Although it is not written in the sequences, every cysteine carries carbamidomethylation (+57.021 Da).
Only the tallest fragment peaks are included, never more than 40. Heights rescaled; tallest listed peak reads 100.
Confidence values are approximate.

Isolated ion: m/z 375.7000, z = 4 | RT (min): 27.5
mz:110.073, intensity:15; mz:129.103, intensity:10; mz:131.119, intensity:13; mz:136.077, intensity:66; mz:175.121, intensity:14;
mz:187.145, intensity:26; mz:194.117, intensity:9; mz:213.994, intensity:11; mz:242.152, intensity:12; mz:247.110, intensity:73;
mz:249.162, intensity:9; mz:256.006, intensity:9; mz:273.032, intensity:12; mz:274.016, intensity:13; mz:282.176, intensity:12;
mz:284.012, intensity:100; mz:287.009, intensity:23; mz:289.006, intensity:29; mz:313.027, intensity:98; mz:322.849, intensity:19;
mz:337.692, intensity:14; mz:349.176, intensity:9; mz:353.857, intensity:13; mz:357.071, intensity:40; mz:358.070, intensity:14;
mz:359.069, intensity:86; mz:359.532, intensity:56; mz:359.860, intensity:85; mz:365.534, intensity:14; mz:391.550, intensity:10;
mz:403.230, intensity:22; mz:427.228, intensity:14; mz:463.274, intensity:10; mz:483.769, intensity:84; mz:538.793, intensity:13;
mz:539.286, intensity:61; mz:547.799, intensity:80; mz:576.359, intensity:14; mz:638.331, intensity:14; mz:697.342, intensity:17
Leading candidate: EYLQIRPSHNSR
Conf.: very strong, 98%
Modified residues: none
Calculated monoisotopic mass: 1498.7641 Da
Mass error: +4.5 ppm
Matched intensity: 34%
Backbone bonds with an ion: 6 of 11
Observed mass: 1498.771 Da
Order not shown by the fragments: E1-Y2, P7-S11
Ion assignments:
y8++ 483.77
y9++ 547.80
immonium Y 136.08
y9-NH3++ 539.29
y10+++ 403.23
y8+++ 322.85
y6 697.34
immonium H 110.07
y9+++ 365.53
y1 175.12
y7++ 427.23
y9-H2O++ 538.79
y6++ 349.18

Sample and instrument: Sample from Homo sapiens. The protease here was trypsin. The data were collected using HCD fragmentation.